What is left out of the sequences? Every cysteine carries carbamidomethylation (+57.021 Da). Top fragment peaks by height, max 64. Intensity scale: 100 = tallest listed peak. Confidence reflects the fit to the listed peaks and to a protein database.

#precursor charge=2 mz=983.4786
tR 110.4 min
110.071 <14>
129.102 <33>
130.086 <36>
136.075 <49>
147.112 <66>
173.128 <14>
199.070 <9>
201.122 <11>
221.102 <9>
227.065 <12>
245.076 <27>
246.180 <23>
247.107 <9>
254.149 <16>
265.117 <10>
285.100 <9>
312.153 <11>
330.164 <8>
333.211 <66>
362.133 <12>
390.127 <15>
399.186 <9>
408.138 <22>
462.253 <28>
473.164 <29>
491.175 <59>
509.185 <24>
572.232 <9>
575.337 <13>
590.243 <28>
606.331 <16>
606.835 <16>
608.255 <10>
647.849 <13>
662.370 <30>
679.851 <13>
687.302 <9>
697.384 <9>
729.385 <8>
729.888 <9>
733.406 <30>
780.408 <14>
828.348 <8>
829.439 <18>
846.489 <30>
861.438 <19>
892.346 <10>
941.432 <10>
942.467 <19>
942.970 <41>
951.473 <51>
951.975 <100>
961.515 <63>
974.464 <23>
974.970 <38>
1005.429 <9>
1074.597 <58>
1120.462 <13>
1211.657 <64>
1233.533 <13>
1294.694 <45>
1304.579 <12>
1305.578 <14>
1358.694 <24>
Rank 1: EDYTVM[+15.9949]HLDLASLESVK
P(correct): 99%
Modifications: oxidation on M6
Calculated monoisotopic mass: 1964.9401 Da
Mass error: +1.3 ppm
Ions assigned: 110.07 = H immonium; 129.10 = y1-H2O; 130.09 = y1-NH3; 136.08 = Y immonium; 147.11 = y1; 173.13 = internal-TV-CO; 201.12 = internal-TV; 227.07 = b2-H2O; 245.08 = b2; 246.18 = y2; 247.11 = internal-YT-H2O; 265.12 = internal-YT; 285.10 = internal-M[+15.9949]H; 312.15 = internal-SLE-H2O; 330.16 = internal-SLE; 333.21 = y3; 390.13 = b3-H2O; 408.14 = b3; 462.25 = y4; 491.18 = b4-H2O; 509.19 = b4; 575.34 = y5; 590.24 = b5-H2O; 606.33 = y11++; 606.84 = y11++ isotope; 608.26 = b5; 647.85 = y12-CH4SO++; 662.37 = y6; 679.85 = y12++; 687.30 = b12-H2O++; 697.38 = y13-CH4SO++; 729.39 = y13++; 729.89 = y13++ isotope; 733.41 = y7; 828.35 = b7-CH4SO; 829.44 = y15-CH4SO++; 846.49 = y8; 861.44 = y15++; 892.35 = b7; 941.43 = b8-CH4SO; 951.47 = prec-CH4SO++; 951.98 = prec-CH4SO++ isotope; 961.52 = y9; 974.46 = prec-H2O++; 974.97 = prec-H2O++ isotope; 1005.43 = b8; 1074.60 = y10; 1120.46 = b9; 1211.66 = y11; 1233.53 = b10; 1294.69 = y12-CH4SO; 1304.58 = b11; 1305.58 = b11 isotope; 1358.69 = y12

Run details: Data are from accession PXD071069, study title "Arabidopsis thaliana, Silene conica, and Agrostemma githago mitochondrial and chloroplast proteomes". The digest was prepared with trypsin. Peptides were fragmented with HCD and the spectra were recorded on Q Exactive HF.